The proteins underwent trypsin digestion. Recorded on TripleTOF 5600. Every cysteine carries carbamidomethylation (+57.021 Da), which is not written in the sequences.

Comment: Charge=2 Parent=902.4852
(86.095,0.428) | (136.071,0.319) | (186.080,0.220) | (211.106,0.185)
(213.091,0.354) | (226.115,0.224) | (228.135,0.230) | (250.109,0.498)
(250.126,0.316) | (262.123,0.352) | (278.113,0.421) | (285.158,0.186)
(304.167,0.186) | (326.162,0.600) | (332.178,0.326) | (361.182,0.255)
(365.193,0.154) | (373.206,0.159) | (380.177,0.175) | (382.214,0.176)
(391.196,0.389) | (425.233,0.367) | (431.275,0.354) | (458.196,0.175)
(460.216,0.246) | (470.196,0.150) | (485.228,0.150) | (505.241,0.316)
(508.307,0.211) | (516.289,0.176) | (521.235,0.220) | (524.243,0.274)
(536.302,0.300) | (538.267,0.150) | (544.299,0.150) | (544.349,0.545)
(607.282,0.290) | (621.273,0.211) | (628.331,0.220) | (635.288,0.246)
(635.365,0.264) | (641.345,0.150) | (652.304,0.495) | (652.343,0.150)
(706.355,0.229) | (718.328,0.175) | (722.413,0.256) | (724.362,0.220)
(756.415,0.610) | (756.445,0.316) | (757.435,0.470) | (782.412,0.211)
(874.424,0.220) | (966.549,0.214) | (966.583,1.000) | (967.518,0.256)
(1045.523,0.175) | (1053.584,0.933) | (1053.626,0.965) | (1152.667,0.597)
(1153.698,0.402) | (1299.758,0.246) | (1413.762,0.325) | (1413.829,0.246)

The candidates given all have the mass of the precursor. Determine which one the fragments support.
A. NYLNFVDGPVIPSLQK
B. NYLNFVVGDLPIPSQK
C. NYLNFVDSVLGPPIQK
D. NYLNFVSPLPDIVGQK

NYLNFVSPLPDIVGQK, choice D.

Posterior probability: 99%
Fragment assignments: 1053.584 y(10) | 756.415 y(7) | 1152.667 y(11) | 544.349 y(5) | 652.304 b(5) | 86.095 L/I immonium | 278.113 b(2) | 391.196 b(3) | 425.233 internal PDIV | 1413.762 y(13) | 505.241 b(4) | 536.302 internal PLPDI | 361.182 internal NFV | 635.288 b(5)-NH3 | 966.549 y(9) | 641.345 y(6)-H2O